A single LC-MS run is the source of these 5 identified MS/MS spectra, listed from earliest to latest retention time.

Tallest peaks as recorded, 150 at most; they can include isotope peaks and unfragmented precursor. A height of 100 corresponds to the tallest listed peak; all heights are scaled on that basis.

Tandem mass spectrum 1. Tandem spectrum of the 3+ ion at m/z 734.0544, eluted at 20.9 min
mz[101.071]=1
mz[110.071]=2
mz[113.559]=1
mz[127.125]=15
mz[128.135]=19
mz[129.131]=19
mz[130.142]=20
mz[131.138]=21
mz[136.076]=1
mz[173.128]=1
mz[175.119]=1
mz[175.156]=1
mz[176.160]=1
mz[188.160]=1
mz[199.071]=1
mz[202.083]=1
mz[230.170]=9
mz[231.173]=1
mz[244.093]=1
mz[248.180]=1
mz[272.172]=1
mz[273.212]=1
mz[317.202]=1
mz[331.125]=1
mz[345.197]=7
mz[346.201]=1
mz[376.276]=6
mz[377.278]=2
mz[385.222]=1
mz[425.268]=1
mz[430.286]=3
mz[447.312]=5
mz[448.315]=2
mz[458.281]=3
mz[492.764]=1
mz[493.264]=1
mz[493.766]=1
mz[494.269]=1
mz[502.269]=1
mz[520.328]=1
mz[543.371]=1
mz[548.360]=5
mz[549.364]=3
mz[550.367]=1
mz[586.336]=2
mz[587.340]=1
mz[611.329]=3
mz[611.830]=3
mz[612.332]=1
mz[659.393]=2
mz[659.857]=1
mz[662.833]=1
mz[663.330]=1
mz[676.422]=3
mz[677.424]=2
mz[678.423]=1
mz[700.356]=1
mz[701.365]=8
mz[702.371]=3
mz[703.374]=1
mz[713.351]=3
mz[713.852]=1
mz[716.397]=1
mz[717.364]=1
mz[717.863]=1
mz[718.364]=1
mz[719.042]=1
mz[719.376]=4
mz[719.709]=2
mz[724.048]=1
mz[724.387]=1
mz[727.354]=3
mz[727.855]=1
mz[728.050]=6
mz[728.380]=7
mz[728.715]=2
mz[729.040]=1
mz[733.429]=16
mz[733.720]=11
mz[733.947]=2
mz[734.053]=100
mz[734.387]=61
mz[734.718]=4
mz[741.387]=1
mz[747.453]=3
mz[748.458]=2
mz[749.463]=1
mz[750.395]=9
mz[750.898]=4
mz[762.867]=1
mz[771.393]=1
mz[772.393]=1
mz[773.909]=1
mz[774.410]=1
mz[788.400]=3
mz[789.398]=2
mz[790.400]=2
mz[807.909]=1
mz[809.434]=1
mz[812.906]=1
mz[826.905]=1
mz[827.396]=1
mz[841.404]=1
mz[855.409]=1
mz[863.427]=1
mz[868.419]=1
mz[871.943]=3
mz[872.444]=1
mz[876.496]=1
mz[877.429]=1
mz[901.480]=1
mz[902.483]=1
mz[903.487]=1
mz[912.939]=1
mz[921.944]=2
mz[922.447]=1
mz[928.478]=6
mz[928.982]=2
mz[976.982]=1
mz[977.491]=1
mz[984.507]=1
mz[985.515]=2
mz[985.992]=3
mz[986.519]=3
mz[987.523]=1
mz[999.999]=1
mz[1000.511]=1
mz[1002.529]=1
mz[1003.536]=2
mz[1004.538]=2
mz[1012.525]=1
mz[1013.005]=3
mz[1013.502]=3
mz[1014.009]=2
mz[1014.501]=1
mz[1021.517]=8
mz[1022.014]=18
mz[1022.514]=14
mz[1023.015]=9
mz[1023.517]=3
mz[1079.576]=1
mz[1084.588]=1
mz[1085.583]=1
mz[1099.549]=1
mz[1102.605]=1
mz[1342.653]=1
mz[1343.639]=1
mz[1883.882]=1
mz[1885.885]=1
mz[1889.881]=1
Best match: (+229.16)-DIQDSLTVSNEAQTAK(+229.16) plus a sodium ion in place of a proton (+21.982 Da), site not determined
Match probability: 90%
Protein's organism: Gallus gallus
Annotation: 376.276 = y1, 447.312 = y2, 548.360 = y3, 676.422 = y4, 747.453 = y5, 1012.525 = y7, 1099.549 = y8, 750.395 = y12(2+), 807.909 = y13(2+), 871.943 = y14(2+), 928.478 = y15(2+), 345.197 = b1, 458.281 = b2, 586.336 = b3, 701.365 = b4, 788.400 = b5, 901.480 = b6, 1002.529 = b7, 659.393 = y4-NH3, 741.387 = y12-H2O(2+), 863.427 = y14-NH3(2+), 984.507 = b7-H2O, 317.202 = a1, 430.286 = a2, 728.050 = prec-H2O(3+), 734.053 = prec(3+), 202.083 = internal SN, 244.093 = internal QD, 331.125 = internal QDS, 101.071 = imm Q, 230.170 = tag ion, 127.125 = tag reporter, 128.135 = tag reporter, 129.131 = tag reporter, 130.142 = tag reporter, 131.138 = tag reporter, 231.173 = tag ion 13C, 346.201 = b1 13C, 377.278 = y1 13C, 448.315 = y2 13C, 549.364 = y3 13C, 550.367 = y3 13C2, 587.340 = b3 13C, 677.424 = y4 13C, 678.423 = y4 13C2, 702.371 = b4 13C, 703.374 = b4 13C2, 728.380 = prec-H2O(3+) 13C, 728.715 = prec-H2O(3+) 13C2, 734.387 = prec(3+) 13C, 734.718 = prec(3+) 13C2, 748.458 = y5 13C, 749.463 = y5 13C2, 750.898 = y12(2+) 13C, 789.398 = b5 13C, 790.400 = b5 13C2, 872.444 = y14(2+) 13C, 902.483 = b6 13C, 928.982 = y15(2+) 13C

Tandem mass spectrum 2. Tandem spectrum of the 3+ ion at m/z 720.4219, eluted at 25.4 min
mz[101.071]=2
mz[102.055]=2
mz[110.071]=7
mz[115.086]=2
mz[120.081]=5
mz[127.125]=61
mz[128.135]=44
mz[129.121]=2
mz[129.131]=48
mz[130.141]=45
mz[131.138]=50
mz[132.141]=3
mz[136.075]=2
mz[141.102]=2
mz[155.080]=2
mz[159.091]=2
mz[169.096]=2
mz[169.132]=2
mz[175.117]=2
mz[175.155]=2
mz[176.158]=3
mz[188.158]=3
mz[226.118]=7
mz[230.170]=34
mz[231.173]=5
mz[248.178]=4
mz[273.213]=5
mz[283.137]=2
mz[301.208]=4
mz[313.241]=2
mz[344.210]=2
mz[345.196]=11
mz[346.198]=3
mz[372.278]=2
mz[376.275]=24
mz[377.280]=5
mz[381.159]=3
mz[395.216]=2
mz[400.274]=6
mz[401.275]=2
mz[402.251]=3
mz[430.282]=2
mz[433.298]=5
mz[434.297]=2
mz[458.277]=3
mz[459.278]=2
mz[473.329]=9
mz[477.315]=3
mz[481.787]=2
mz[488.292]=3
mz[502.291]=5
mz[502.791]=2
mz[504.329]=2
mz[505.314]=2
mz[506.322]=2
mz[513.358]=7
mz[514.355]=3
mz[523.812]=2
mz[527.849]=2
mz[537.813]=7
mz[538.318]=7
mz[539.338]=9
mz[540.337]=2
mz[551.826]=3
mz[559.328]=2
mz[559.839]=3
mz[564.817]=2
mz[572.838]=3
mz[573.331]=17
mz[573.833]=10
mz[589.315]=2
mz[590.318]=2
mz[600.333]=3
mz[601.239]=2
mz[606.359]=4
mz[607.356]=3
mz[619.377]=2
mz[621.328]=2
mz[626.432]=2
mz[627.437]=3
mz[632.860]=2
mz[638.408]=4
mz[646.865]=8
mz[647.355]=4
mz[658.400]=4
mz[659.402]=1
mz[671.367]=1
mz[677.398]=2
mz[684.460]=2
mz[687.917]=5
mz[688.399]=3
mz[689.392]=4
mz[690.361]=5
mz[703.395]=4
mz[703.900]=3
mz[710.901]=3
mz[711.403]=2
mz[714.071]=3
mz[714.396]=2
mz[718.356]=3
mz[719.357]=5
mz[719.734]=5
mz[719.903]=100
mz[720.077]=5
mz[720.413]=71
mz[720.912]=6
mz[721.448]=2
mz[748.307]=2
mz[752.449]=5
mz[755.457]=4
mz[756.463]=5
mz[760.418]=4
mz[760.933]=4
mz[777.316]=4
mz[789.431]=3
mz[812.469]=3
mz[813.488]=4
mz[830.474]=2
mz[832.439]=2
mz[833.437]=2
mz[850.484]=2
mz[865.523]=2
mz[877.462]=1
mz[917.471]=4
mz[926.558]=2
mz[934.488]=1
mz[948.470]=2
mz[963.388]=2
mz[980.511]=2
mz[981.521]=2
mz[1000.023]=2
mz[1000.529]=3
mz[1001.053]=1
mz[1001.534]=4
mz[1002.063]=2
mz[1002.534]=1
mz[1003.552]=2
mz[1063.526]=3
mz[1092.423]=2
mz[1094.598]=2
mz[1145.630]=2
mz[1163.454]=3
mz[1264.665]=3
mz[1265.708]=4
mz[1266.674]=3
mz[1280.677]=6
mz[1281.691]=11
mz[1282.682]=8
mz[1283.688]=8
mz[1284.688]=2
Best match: (+229.16)-SK(+229.16)EAEAAFLNVYK(+229.16) as its M+2 isotope
Match probability: 99%
Cleavages seen: 9 of 12
Protein's organism: Gallus gallus
Annotation: 376.275 = y1, 539.338 = y2, 638.408 = y3, 752.449 = y4, 865.523 = y5, 402.251 = b3(2+), 502.291 = b5(2+), 537.813 = b6(2+), 573.331 = b7(2+), 646.865 = b8(2+), 760.418 = b10(2+), 1265.708 = y9-H2O, 1266.674 = y9-NH3, 564.817 = b7-NH3(2+), 714.071 = prec-NH3(3+), 102.055 = imm E, 120.081 = imm F, 136.075 = imm Y, 230.170 = tag ion, 127.125 = tag reporter, 128.135 = tag reporter, 129.131 = tag reporter, 130.141 = tag reporter, 131.138 = tag reporter, 132.141 = tag reporter 13C, 231.173 = tag ion 13C, 377.280 = y1 13C, 502.791 = b5(2+) 13C, 538.318 = b6(2+) 13C, 540.337 = y2 13C, 573.833 = b7(2+) 13C

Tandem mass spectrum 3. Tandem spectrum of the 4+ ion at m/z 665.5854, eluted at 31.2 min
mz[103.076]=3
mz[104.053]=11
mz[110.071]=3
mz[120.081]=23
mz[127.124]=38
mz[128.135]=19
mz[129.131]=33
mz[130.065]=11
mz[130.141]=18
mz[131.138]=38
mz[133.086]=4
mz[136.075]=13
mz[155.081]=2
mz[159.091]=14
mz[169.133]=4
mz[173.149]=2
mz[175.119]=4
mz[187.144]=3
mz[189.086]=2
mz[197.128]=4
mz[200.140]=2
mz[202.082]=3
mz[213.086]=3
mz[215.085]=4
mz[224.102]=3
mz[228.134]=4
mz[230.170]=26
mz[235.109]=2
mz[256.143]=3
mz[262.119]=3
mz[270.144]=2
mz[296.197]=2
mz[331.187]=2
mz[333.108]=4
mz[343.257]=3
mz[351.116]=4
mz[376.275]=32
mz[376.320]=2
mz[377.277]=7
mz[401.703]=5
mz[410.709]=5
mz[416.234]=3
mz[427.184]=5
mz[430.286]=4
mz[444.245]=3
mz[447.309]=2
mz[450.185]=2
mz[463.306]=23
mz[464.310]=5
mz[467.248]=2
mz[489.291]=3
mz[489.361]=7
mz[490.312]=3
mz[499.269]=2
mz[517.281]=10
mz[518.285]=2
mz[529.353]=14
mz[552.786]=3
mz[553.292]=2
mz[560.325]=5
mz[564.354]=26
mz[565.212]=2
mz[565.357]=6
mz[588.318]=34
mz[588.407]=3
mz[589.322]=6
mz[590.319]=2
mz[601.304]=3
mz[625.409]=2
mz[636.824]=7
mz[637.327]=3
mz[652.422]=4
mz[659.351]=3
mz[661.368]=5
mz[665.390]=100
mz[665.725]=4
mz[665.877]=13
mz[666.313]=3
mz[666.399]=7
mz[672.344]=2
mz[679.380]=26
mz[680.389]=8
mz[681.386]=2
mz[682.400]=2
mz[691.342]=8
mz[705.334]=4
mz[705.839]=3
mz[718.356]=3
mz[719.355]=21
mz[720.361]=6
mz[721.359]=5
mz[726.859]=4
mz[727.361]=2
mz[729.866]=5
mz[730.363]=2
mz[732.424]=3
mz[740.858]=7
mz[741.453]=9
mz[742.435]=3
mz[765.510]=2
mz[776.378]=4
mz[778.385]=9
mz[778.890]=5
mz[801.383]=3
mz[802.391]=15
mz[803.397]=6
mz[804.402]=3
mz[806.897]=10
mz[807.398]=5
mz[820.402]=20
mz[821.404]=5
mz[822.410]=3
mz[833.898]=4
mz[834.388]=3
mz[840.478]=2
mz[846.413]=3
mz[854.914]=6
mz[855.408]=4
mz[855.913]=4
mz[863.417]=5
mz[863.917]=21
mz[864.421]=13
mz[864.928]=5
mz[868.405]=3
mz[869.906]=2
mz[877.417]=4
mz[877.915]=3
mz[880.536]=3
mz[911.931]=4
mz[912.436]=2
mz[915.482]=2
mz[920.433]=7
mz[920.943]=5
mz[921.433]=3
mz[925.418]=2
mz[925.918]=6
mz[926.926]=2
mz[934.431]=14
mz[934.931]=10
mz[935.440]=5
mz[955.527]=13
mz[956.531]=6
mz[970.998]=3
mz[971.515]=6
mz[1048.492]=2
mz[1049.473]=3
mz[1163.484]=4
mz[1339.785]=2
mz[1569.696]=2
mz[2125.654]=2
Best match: (+229.16)-GETAMTINGPWAWSNIDTSK(+229.16) and a sodium ion in place of a proton (+21.982 Da), position not fixed by the fragments
Match probability: 90%
Protein's organism: Escherichia coli
Annotation: 376.275 = y1, 463.306 = y2, 564.354 = y3, 601.304 = y8(2+), 636.824 = y9(2+), 729.866 = y10(2+), 778.385 = y11(2+), 806.897 = y12(2+), 863.917 = y13(2+), 970.998 = y15(2+), 416.234 = b2, 517.281 = b3, 588.318 = b4, 719.355 = b5, 820.402 = b6, 854.914 = y13-H2O(2+), 499.269 = b3-H2O, 802.391 = b6-H2O, 915.482 = b7-H2O, 489.291 = a3, 560.325 = a4, 155.081 = internal GP, 189.086 = internal TS, 200.140 = internal IN-CO, 202.082 = internal SN, 228.134 = internal IN, 104.053 = imm M, 159.091 = imm W, 230.170 = tag ion, 127.124 = tag reporter, 128.135 = tag reporter, 129.131 = tag reporter, 130.141 = tag reporter, 131.138 = tag reporter, 377.277 = y1 13C, 464.310 = y2 13C, 518.285 = b3 13C, 565.357 = y3 13C, 589.322 = b4 13C, 637.327 = y9(2+) 13C, 720.361 = b5 13C, 721.359 = b5 13C2, 730.363 = y10(2+) 13C, 778.890 = y11(2+) 13C, 803.397 = b6-H2O 13C, 804.402 = b6-H2O 13C2, 807.398 = y12(2+) 13C, 821.404 = b6 13C, 822.410 = b6 13C2, 855.408 = y13-H2O(2+) 13C, 855.913 = y13-H2O(2+) 13C2, 864.421 = y13(2+) 13C, 864.928 = y13(2+) 13C2

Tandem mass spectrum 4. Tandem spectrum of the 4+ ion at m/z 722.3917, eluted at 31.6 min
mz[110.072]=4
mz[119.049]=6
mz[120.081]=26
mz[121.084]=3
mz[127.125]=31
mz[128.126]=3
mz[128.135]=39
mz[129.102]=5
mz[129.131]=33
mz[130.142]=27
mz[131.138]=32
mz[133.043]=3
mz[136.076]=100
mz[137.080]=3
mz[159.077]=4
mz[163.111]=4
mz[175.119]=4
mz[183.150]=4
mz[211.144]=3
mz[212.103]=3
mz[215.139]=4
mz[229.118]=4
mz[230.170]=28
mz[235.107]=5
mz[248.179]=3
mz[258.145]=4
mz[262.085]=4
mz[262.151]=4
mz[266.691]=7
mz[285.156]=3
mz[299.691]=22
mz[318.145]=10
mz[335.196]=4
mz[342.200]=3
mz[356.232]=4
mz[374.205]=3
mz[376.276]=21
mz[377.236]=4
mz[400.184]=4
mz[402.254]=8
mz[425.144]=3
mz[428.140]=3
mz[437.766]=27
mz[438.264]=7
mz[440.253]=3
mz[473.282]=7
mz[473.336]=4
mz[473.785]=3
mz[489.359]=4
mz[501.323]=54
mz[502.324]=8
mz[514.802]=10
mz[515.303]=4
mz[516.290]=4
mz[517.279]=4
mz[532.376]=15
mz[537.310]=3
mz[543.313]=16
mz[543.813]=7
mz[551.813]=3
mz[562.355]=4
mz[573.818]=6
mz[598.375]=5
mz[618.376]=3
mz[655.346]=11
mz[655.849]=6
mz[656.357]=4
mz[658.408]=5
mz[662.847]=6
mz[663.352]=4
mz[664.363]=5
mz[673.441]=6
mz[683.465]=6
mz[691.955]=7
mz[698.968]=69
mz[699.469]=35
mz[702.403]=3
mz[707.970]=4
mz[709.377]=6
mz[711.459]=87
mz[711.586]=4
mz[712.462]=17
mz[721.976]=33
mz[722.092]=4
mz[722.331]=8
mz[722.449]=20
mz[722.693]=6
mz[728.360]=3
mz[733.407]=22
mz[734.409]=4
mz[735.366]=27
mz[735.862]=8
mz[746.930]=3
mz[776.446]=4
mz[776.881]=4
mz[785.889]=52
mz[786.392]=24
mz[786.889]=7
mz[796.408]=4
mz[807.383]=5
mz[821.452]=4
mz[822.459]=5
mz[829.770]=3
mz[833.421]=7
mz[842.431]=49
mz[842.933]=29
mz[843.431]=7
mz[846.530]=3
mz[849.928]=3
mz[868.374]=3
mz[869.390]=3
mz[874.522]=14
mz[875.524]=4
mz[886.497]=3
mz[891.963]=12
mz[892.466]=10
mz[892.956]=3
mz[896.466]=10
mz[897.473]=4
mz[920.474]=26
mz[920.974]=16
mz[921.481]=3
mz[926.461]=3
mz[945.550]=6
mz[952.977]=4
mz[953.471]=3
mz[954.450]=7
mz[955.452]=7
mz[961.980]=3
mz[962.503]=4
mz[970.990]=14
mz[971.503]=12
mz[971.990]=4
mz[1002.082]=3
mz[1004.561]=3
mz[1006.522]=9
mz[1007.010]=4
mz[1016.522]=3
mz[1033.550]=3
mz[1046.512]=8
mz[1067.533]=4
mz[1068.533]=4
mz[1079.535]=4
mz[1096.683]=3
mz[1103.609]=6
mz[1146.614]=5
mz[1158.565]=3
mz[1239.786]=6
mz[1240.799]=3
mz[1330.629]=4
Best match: (+229.16)-ATVPIYATGVLTC(+57.02)YIQEEDRK(+229.16) as its M+1 isotope
Match probability: 99%
Cleavages seen: 17 of 20
Protein's organism: Gallus gallus
Annotation: 376.276 = y1, 532.376 = y2, 266.691 = y2(2+), 776.446 = y4, 1033.550 = y6, 517.279 = y6(2+), 1146.614 = y7, 573.818 = y7(2+), 655.346 = y8(2+), 735.366 = y9(2+), 785.889 = y10(2+), 842.431 = y11(2+), 891.963 = y12(2+), 920.474 = y13(2+), 970.990 = y14(2+), 1006.522 = y15(2+), 402.254 = b2, 501.323 = b3, 598.375 = b4, 711.459 = b5, 874.522 = b6, 945.550 = b7, 1016.522 = y6-NH3, 776.881 = y10-H2O(2+), 833.421 = y11-H2O(2+), 683.465 = a5, 846.530 = a6, 159.077 = internal TG, 183.150 = internal PI-CO, 211.144 = internal PI, 215.139 = internal LT, 235.107 = internal YA, 258.145 = internal TGV, 262.085 = internal TC(+57.02), 374.205 = internal PIY, 133.043 = imm C(cam), 136.076 = imm Y, 230.170 = tag ion, 127.125 = tag reporter, 128.126 = tag reporter, 128.135 = tag reporter, 129.131 = tag reporter, 130.142 = tag reporter, 131.138 = tag reporter, 137.080 = imm Y 13C, 502.324 = b3 13C, 655.849 = y8(2+) 13C, 656.357 = y8(2+) 13C2, 712.462 = b5 13C, 735.862 = y9(2+) 13C, 786.392 = y10(2+) 13C, 786.889 = y10(2+) 13C2, 842.933 = y11(2+) 13C, 843.431 = y11(2+) 13C2, 875.524 = b6 13C, 892.466 = y12(2+) 13C, 920.974 = y13(2+) 13C, 921.481 = y13(2+) 13C2

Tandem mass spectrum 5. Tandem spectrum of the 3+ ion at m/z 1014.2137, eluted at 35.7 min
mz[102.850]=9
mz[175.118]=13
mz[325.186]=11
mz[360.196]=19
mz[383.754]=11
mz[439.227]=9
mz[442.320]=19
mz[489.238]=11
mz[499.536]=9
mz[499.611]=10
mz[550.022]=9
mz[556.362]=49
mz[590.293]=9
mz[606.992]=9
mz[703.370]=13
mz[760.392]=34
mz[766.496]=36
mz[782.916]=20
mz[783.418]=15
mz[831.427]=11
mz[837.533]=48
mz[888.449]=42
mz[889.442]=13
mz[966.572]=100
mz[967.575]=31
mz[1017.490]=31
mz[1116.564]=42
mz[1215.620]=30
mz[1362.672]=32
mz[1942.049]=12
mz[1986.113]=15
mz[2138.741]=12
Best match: (+229.16)-LVNPLAEPLNNC(+57.02)IFVVEGAGLTEGQR as its M+1 isotope
Match probability: 99%
Cleavages seen: 15 of 25
Annotation: 175.118 = y1, 360.196 = y3, 489.238 = y4, 703.370 = y6, 760.392 = y7, 831.427 = y8, 888.449 = y9, 1017.490 = y10, 1116.564 = y11, 1215.620 = y12, 442.320 = b2, 556.362 = b3, 766.496 = b5, 837.533 = b6, 966.572 = b7, 325.186 = internal NPL, 439.227 = internal PLNN, 967.575 = b7 13C

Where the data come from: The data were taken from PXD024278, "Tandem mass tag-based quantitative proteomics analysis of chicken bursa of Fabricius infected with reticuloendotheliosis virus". The sample material stems from Gallus gallus. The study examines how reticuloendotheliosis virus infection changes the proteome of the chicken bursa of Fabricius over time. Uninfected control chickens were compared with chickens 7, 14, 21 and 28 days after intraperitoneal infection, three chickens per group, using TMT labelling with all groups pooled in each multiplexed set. Experimental condition: strain: specific-pathogen-free chicken; material: bursa of Fabricius; fraction: 5. The proteins were cleaved with trypsin. Spectra from Q Exactive Plus, fragmentation method HCD.